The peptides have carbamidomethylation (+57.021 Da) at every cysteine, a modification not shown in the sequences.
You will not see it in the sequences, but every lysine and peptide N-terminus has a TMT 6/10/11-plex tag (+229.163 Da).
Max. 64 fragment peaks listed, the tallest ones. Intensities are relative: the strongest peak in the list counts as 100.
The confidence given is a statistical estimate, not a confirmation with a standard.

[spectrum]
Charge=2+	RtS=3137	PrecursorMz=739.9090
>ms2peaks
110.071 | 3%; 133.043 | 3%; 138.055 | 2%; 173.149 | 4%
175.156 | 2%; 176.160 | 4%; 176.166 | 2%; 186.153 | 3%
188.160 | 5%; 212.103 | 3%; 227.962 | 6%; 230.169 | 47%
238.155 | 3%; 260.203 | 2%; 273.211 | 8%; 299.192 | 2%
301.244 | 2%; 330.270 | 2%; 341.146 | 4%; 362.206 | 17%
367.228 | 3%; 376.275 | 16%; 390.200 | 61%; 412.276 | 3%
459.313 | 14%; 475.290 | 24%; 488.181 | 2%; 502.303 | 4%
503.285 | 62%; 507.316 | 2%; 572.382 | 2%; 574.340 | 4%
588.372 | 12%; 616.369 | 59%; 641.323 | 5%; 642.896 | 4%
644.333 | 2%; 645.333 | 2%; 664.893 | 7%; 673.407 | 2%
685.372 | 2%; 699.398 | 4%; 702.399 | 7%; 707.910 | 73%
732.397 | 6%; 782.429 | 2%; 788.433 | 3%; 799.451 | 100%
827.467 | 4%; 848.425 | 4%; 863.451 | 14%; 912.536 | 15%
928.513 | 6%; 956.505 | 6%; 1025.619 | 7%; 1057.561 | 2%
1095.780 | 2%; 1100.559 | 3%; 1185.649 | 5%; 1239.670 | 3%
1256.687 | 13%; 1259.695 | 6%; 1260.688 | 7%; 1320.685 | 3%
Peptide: CIIPNEM(ox)K, probability 99%
Molecular formula: C58[13C]8H113N13[15N]2O18S2
Precursor mass error: -0.3 ppm
Intensity explained: 78%
Bonds covered: 6 of 7
Measured neutral mass: 1477.803 Da
Stretches of unproven order: P4-N5
Assigned peaks:
- imm(C(cam)), 133.043
- intact tag, 230.169
- internal PNE, 341.146
- a1, 362.206
- y1, 376.275
- b1, 390.200
- y2-CH4SO, 459.313
- a2, 475.290
- internal PNEM(ox), 488.181
- b2, 503.285
- a3, 588.372
- b3, 616.369
- y4-CH4SO, 702.399
- precursor-CH4SO^2, 707.910
- y5-CH4SO, 799.451
- b5, 827.467
- y5, 863.451
- y6-CH4SO, 912.536
- a6, 928.513
- b6, 956.505
- y7-CH4SO, 1025.619

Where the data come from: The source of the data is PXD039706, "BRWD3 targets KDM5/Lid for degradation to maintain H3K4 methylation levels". Sample origin: Drosophila melanogaster. Sample details: material: embryos; time: 18-24 h after egg laying; extract: anti-HA immunoprecipitation; mixed conditions: BRWD3-HA IP and Oregon-R control IP, 3 replicates each. The peptides come from proteins digested with trypsin. Fragmentation was carried out by HCD, with Orbitrap Fusion as the instrument.